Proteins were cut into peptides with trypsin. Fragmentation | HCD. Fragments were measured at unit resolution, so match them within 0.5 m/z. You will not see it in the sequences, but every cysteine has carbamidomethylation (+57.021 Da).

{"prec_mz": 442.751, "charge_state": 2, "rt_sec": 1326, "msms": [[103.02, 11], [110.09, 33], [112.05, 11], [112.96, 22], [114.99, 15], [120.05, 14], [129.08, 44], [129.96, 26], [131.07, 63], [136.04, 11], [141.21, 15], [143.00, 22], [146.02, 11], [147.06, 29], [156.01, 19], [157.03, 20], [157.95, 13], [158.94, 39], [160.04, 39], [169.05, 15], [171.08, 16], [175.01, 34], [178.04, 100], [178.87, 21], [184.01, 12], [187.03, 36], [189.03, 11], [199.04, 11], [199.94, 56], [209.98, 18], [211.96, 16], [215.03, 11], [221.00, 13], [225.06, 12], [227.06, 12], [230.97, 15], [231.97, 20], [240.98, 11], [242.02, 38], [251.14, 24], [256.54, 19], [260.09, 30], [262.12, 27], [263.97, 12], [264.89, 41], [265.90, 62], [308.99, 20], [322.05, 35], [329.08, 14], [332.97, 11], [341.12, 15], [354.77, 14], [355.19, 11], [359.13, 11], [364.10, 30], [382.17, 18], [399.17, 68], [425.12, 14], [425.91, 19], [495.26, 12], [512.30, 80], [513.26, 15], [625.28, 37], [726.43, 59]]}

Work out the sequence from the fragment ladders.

Precursor: m/z 442.751; charge: 2+; neutral mass: 883.487 Da.

y series, C-terminal end first, starting from the mass of water plus a proton (19.018):
y1 175.01: +155.99 = R
y2 262.12: +87.11 = S
y3 399.17: +137.05 = H
y4 512.30: +113.13 = L/I
y5 625.28: +112.98 = L/I
y6 726.43: +101.15 = T
From: last y ion; to: whole peptide (MH+); difference: 158.06 = possibly A + S, or G + T (order not shown)

We read the b series from the N-terminus, starting from a proton (1.007):
b2 158.94: +157.93 = possibly A + S, or G + T (order not shown)
b3 260.09: +101.15 = T

So far the sequence reads [gap 157.93]TLLHSR, with masses in place of the unread parts. Any L could be I.

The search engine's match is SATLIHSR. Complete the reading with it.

- SA: calculated 158.069, observed 157.93
Whole peptide: calculated 883.488 Da, measured 883.487.

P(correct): 0.98
Assignments:
175.01  y1+ +R
262.12  y2+ +S
399.17  y3+ +H
512.30  y4+ +I
625.28  y5+ +L
726.43  y6+ +T
158.94  b2+ +SA
260.09  b3+ +T
157.03  y1-H2O+
382.17  y3-NH3+
495.26  y4-NH3+
242.02  b3-H2O+
355.19  b4-H2O+
131.07  a2+
110.09  H immonium
513.26  y4+ isotope